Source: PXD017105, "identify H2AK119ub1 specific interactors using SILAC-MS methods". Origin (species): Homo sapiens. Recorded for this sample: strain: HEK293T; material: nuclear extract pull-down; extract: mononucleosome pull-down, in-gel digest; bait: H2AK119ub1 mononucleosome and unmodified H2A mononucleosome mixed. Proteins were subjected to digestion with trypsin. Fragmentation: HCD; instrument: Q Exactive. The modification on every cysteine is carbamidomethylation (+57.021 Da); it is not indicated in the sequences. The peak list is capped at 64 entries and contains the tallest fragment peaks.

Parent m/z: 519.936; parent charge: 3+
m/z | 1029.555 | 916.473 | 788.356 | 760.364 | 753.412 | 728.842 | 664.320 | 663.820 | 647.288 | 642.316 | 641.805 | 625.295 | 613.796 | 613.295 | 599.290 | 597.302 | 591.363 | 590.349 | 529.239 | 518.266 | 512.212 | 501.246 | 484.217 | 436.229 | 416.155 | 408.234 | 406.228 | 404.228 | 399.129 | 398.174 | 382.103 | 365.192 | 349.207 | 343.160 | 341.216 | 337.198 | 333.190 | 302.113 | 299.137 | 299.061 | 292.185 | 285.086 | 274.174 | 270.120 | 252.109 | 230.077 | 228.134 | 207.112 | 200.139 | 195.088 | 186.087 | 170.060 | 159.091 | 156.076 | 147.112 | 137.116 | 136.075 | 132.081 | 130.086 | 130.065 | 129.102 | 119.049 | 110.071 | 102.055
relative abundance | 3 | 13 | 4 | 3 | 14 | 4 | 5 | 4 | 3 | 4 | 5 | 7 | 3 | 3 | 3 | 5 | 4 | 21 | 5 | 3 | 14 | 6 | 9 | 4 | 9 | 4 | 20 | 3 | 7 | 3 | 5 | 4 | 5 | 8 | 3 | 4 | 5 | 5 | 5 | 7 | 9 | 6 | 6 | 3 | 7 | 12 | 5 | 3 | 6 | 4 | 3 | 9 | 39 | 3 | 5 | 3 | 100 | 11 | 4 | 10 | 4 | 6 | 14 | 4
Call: WDNLIYYALGGHK(+8) [99%]
Formula: C68[13C]6H104N16[15N]2O19; Theoretical neutral mass: 1556.7867 Da; Bonds covered: 9 of 12; Source protein: Periodic tryptophan protein 2 homolog (PWP2, Q15269); Residues whose order the peaks leave open: W1-D2, A8-L9, H12-K13
Assignments: 110.071 -> Imm-H | 136.075 -> Imm-Y | 137.116 -> y1-H2O | 159.091 -> Imm-W | 195.088 -> int GH | 200.139 -> int NL-CO | 228.134 -> int NL | 230.077 -> int DN | 252.109 -> int GGH | 274.174 -> y2-H2O | 292.185 -> y2 | 302.113 -> b2 | 341.216 -> int NLI | 343.160 -> int DNL | 349.207 -> y3 | 365.192 -> int LGGH | 399.129 -> b3-NH3 | 406.228 -> y4 | 416.155 -> b3 | 501.246 -> a4 | 512.212 -> b4-NH3 | 529.239 -> b4 | 590.349 -> y6 | 625.295 -> b5-NH3 | 642.316 -> b5 | 753.412 -> y7 | 788.356 -> b6-NH3 | 916.473 -> y8 | 1029.555 -> y9